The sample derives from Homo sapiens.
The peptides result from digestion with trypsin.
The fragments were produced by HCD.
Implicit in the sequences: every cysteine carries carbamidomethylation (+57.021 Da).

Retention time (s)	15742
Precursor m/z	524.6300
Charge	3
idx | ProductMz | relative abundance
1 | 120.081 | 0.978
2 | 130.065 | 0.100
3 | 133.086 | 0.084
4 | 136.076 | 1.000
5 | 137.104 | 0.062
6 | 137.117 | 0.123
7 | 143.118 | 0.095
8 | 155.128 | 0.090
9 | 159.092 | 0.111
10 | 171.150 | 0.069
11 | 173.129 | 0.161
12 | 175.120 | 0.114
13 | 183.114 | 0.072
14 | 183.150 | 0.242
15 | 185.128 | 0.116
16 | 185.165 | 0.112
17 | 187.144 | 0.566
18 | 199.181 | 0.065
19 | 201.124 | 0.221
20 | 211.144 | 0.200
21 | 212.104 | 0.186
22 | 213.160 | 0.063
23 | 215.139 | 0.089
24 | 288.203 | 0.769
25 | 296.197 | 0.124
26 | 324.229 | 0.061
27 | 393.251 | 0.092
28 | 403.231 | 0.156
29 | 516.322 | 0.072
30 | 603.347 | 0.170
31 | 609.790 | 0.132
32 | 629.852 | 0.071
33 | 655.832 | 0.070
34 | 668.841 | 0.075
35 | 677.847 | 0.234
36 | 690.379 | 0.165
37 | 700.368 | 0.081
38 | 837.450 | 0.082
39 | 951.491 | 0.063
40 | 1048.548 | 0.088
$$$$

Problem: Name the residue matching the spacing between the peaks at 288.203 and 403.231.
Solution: A gap of 115.028 fits asparagine (N) with deamidation, residue mass 115.027.

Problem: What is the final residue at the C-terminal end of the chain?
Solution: Arginine, R.

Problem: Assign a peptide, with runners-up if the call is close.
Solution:
  ISLPLPNFSSLN[Deamidated]LR	high, 90%

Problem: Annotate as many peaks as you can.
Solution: F immonium at 120.081; y2 at 288.203; LP-CO internal at 183.150; b2 at 201.124; LP internal at 211.144; PN internal at 212.104; y5 at 603.347; y6 at 690.379; a2 at 173.129; y3 at 403.231; b3-H2O at 296.197; y1 at 175.120; b4-H2O at 393.251; y9 at 1048.548; y7 at 837.450; b2-H2O at 183.114; y8 at 951.491; LPL internal at 324.229